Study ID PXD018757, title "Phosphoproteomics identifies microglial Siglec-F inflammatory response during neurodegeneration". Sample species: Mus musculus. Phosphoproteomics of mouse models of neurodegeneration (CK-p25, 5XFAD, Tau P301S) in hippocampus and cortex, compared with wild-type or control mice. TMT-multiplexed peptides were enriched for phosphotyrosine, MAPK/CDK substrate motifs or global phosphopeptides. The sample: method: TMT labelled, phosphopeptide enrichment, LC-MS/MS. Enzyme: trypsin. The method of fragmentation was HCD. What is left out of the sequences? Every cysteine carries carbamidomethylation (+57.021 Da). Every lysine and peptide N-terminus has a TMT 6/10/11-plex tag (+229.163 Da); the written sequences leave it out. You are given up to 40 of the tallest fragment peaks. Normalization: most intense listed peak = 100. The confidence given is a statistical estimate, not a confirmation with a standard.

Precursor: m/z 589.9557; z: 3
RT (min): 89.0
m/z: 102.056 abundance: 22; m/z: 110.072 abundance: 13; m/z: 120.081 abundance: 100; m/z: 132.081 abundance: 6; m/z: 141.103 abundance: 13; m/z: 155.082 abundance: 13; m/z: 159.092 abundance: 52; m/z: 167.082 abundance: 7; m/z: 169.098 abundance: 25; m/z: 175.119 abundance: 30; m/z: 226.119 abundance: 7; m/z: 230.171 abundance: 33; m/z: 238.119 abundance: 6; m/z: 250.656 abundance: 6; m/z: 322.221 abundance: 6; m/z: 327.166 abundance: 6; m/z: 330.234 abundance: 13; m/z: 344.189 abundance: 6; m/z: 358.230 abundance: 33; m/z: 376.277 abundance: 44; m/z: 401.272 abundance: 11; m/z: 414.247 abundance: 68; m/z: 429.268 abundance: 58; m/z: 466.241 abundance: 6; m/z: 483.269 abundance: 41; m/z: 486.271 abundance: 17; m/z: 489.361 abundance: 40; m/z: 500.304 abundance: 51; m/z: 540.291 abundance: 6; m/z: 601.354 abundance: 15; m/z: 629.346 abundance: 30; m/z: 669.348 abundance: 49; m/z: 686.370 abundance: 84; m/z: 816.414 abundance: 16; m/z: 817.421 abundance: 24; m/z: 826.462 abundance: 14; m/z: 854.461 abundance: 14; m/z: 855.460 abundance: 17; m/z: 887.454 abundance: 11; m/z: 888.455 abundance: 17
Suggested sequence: QAAEGPAFWS[+79.9663]PAAR
Conf.: almost certain, 99%
Formula: C74[13C]4H116N20[15N]O24P; Theoretical neutral mass: 1766.8344 Da; Precursor mass error: +6.1 ppm; Share of listed intensity explained: 74%; Bond coverage: 8 of 13; Protein: Protein TMED8 (Tmed8, Q3UHI4); Protein positions: 5-18; Neutral mass: 1766.845 Da; Residues whose order the peaks leave open: P6-A7, F8-S10, P11-A13
Fragment ions: 102.056 is E immonium, 120.081 is F immonium, 141.103 is PA-CO internal, 155.082 is GP internal, 159.092 is W immonium, 169.098 is PA internal, 175.119 is y1, 226.119 is GPA internal, 230.171 is whole tag, 330.234 is a1, 358.230 is b1, 401.272 is a2, 414.247 is y4, 429.268 is b2, 500.304 is b3, 601.354 is a4, 629.346 is b4, 669.348 is b5-NH3, 686.370 is b5, 816.414 is y7-H3PO4, 826.462 is a7, 854.461 is b7, 887.454 is y8-H3PO4